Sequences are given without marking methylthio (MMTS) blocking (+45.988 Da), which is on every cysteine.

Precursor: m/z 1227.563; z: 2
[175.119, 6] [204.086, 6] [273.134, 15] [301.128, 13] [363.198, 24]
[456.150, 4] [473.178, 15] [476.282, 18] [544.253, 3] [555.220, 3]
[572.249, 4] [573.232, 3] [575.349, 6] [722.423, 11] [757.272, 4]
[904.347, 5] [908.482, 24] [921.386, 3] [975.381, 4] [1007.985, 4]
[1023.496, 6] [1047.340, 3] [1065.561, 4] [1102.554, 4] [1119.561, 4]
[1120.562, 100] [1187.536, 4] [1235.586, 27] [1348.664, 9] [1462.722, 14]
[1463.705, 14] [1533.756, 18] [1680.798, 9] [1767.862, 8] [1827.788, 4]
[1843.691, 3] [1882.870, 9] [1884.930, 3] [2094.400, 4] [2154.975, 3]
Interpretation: NWGDVDSFANLDPN(+0.98)GEFVISTR
Assignment confidence: near certain, 99%
Not ruled out: none found
PTMs: deamidation on N14
Molecular formula: C108H156N28O38
Order not shown by the fragments: N1-W2, G3-D4, G15-E16, S20-T21
Peak annotations: 175.12 is y1+, 363.20 is y3+, 476.28 is y4+, 575.35 is y5+, 722.42 is y6+, 908.48 is y8+, 1023.50 is y9+, 1120.56 is y10+, 1235.59 is y11+, 1348.66 is y12+, 1462.72 is y13+, 1533.76 is y14+, 1680.80 is y15+, 1767.86 is y16+, 1882.87 is y17+, 301.13 is b2+, 473.18 is b4+, 572.25 is b5+, 921.39 is b8+, 1102.55 is y10-H2O+, 456.15 is b4-NH3+, 555.22 is b5-NH3+, 757.27 is b7-NH3+, 904.35 is b8-NH3+, 975.38 is b9-NH3+, 273.13 is a2+, 544.25 is a5+

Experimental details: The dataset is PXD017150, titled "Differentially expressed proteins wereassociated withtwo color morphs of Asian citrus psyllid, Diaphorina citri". The sample under study is from Diaphorina citri. Protease for the digest: trypsin. The mass spectrometer used for acquisition was Q Exactive.